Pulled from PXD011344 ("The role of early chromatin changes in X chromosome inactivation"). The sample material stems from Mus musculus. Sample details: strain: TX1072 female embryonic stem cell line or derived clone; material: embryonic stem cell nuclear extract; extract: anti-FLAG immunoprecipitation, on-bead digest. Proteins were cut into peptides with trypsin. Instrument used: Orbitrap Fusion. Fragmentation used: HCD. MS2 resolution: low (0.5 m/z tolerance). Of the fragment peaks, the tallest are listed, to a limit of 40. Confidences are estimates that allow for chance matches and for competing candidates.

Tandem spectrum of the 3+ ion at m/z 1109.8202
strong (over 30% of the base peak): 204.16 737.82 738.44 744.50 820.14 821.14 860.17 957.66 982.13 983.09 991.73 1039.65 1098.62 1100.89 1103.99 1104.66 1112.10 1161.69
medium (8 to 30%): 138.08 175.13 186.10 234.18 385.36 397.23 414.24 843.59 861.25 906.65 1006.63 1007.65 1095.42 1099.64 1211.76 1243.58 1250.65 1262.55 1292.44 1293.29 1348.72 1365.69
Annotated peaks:
- y1 +R, 175.13
- y3 +PL, 385.36
- y6 +PYV, 744.50
- y7 +V, 843.59
- y8 +Y, 1006.63
- y10 +ED, 1250.65
- y11 +D, 1365.69
- b4, 414.24
- b15^2, 737.82
- b17^2 +ED, 860.17
- b19^2 +ED, 982.13
- b20^2 +D, 1039.65
- b22^2 +ED, 1161.69
- b24^2 +YV, 1292.44
- y22-H2O^2, 1262.55
- b4-NH3, 397.23
- b21-NH3^2 or b21-H2O^2, 1095.42
- y11-NH3 or y24-H2O^2, 1348.72
- y8 13C, 1007.65
Sequence: ARADEATAGGSRSEDEDEDDEDYVPYVPLR, 90%
PTMs: none; Molecular formula: C137H207N39O58; Calculated mass: 3326.4447 Da; Taxon: Mus musculus; Precursor neutral mass: 3326.439 Da; Residues whose order the peaks leave open: A1-D4, E5-D15, E16-D17, E18-D19, E21-D22, P25-V27, P28-L29